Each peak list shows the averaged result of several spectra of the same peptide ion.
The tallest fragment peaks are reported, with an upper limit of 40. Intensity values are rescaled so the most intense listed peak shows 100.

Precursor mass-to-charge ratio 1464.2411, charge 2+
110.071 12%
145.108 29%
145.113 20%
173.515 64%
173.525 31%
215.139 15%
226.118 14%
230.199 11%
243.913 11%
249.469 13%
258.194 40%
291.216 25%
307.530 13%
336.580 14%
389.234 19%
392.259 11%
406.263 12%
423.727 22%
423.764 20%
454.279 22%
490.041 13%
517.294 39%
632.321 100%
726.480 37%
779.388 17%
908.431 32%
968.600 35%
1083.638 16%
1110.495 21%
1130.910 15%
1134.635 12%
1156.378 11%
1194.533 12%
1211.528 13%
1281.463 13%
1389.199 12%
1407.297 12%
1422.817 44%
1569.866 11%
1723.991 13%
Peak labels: 145.108 (whole tag); 230.199 (a1); 258.194 (b1); 291.216 (y1); 389.234 (b2); 454.279 (y2); 517.294 (b3); 632.321 (b4); 726.480 (y3); 779.388 (b5); 908.431 (b6); 968.600 (y5); 1083.638 (y6); 1110.495 (b8); 1194.533 (b9-NH3); 1211.528 (b9); 1422.817 (y9); 1569.866 (y10)
Shortlist:
  [iTRAQ4plex]-IMQDFESDTFFPEIDLEK[iTRAQ4plex]YK[iTRAQ4plex] - 0.99
Modifications: an iTRAQ 4-plex tag on the N-terminus, an iTRAQ 4-plex tag on K18 and an iTRAQ 4-plex tag on K20
Chemical formula: C127[13C]9H203N26[15N]3O40S
Theoretical neutral mass: 2926.4676 Da
Bond coverage: 15 of 19

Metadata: The material is from Plasmodium falciparum. Ions fragmented via HCD.